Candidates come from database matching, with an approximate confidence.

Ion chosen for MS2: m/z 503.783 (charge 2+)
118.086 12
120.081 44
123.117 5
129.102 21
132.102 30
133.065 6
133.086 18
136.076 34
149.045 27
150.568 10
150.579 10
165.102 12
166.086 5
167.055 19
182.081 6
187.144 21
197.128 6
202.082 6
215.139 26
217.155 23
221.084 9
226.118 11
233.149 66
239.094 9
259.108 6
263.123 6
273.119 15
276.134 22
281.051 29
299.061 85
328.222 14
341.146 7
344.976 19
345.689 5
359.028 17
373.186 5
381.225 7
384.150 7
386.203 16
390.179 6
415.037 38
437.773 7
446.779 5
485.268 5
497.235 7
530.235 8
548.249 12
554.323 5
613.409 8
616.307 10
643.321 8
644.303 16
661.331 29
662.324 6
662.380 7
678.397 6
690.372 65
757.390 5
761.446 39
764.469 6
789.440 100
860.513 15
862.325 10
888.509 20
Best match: FQNSAILTI (confidence 99%)
Source protein: Complement C5 (C5, P01031)
Location: 79-87
Precursor neutral mass: 1005.551 Da
Labelled peaks: 132.10 (y1 +I) | 233.15 (y2 +T) | 276.13 (b2 +FQ) | 390.18 (b3 +N) | 548.25 (b5 +SA) | 661.33 (b6 +I) | 215.14 (y2-H2O) | 328.22 (y3-H2O) | 259.11 (b2-NH3) | 530.24 (b5-H2O) | 643.32 (b6-H2O) | 644.30 (b6-NH3) | 757.39 (b7-NH3) | 273.12 (NSA internal) | 386.20 (NSAI internal) | 120.08 (imm. F)

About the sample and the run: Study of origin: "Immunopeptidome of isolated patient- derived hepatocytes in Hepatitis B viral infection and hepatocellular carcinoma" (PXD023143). Material from Homo sapiens was analysed. Sample details: extract: HLA-I bound peptides (immunoprecipitation). No digest: the peptides were measured without adding a protease. Instrument = Orbitrap Fusion Lumos; fragmentation = HCD.